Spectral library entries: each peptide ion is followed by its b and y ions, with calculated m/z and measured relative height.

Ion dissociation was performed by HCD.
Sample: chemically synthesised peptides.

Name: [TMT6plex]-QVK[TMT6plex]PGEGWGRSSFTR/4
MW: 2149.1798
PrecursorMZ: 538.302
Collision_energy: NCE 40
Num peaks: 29
120.081 24 F immonium
175.119 100 y1
276.167 9 y2
358.229 55 b1
405.714 8 y7^2
407.781 85 b3^2
423.235 10 y3
456.308 6 b4^2
457.297 28 b2
484.818 16 b5^2
498.754 3 y8^2
510.267 24 y4
518.637 7 b10^3
527.265 65 y9^2
549.340 56 b6^2
565.304 13 y13^3
576.658 10 b12^3
577.850 65 b7^2
597.299 63 y5
625.681 11 b13^3
668.823 52 y12^2
670.890 8 b8^2
699.401 16 b9^2
810.422 4 y7
814.555 5 b3
847.452 9 y13^2
896.986 10 y14^2
1053.522 4 y9
1336.639 7 y12

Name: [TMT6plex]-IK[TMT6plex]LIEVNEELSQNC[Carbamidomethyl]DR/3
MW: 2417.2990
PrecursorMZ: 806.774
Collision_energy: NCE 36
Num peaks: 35
175.119 37 y1
290.146 4 y2
343.254 14 b1
350.760 23 b2^2
407.302 46 b3^2
450.177 4 y3
463.844 46 b4^2
528.365 100 b5^2
564.219 12 y4
577.899 30 b6^2
634.921 37 b7^2
692.278 9 y5
699.442 35 b8^2
763.963 45 b9^2
779.310 40 y6
813.596 8 b3
820.505 12 b10^2
864.021 5 b11^2
892.394 31 y7
926.680 7 b4
928.051 2 b12^2
1021.437 22 y8
1038.533 7 y15^2
1055.723 16 b5
1122.601 11 b15^2
1150.479 16 y9
1154.791 6 b6
1264.522 28 y10
1268.834 3 b7
1363.591 16 y11
1397.877 1 b8
1492.633 16 y12
1526.919 3 b9
1605.717 6 y13
1718.801 4 y14

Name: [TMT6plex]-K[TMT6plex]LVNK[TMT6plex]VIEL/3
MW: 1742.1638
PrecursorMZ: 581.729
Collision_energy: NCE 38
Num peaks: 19
132.102 3 y1
261.145 2 y2
294.218 17 b1^2
350.760 23 b2^2
374.229 1 y3
400.294 26 b3^2
457.315 100 b4^2
587.428 4 b1
635.944 10 b5^2
685.479 13 b6^2
700.512 2 b2
742.021 5 b7^2
799.581 2 b3
806.542 3 b8^2
830.555 3 y5
913.624 1 b4
944.598 10 y6
1043.666 4 y7
1156.750 3 y8

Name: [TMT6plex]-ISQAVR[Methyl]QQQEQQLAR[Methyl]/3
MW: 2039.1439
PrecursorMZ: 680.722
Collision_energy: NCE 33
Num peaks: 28
189.135 100 y1
260.172 14 y2
315.190 9 y5^2
343.254 33 b1
373.256 10 y3
430.286 10 b2
449.787 21 b6^2
501.314 11 y4
513.817 10 b7^2
558.345 19 b3
571.799 6 y9^2
577.846 20 b8^2
629.373 80 y5
641.875 25 b9^2
656.858 6 y10^2
706.392 67 y11^2
728.450 38 b5
741.910 7 y12^2
758.416 20 y6
770.426 36 b11^2
805.940 7 y13^2
834.455 57 b12^2
849.456 67 y14^2
886.474 16 y7
890.997 38 b13^2
926.516 51 b14^2
1014.533 12 y8
1142.591 9 y9

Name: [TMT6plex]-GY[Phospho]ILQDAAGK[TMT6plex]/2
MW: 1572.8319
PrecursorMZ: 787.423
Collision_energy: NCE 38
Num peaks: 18
287.192 30 b1
376.276 37 y1
433.297 60 y2
504.334 38 y3
530.221 54 b2
575.371 100 y4
643.305 38 b3
690.398 34 y5
756.389 34 b4
818.457 23 y6
884.448 19 b5
931.541 22 y7
999.475 49 b6
1044.625 7 y8
1070.512 15 b7
1141.549 11 b8
1198.571 5 b9
1287.655 1 y9

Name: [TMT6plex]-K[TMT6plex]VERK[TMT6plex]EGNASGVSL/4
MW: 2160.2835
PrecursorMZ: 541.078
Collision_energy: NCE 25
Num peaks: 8
132.102 16 y1
219.134 46 y2
486.652 1 b6^3
567.352 1 b9^3
596.363 4 b10^3
615.370 19 b11^3
648.393 100 b12^3
677.404 45 b13^3

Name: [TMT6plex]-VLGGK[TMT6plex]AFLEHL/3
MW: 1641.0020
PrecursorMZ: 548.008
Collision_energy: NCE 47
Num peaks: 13
132.102 3 y1
269.161 45 y2
329.239 43 b1
398.203 2 y3
442.323 18 b2
457.315 65 b5^2
492.834 100 b6^2
499.344 10 b3
556.366 8 b4
566.368 71 b7^2
622.910 18 b8^2
687.431 10 b9^2
984.661 1 b6

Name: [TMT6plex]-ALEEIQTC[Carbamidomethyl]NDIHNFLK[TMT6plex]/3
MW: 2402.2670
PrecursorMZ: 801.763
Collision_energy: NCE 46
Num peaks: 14
301.207 38 b1
376.276 42 y1
414.291 28 b2
444.269 1 y5^2
489.360 22 y2
543.334 54 b3
636.428 16 y3
672.377 100 b4
750.471 15 y4
785.461 24 b5
887.530 4 y5
913.519 11 b6
1014.567 2 b7
1403.667 2 b10

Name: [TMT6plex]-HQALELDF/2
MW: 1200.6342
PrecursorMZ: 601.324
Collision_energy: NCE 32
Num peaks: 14
166.086 19 y1
281.113 27 y2
340.208 39 b4^2
367.229 16 b1
394.197 3 y3
404.729 100 b5^2
461.271 10 b6^2
495.288 21 b2
518.785 25 b7^2
566.325 51 b3
679.409 34 b4
808.451 61 b5
921.536 12 b6
1036.562 11 b7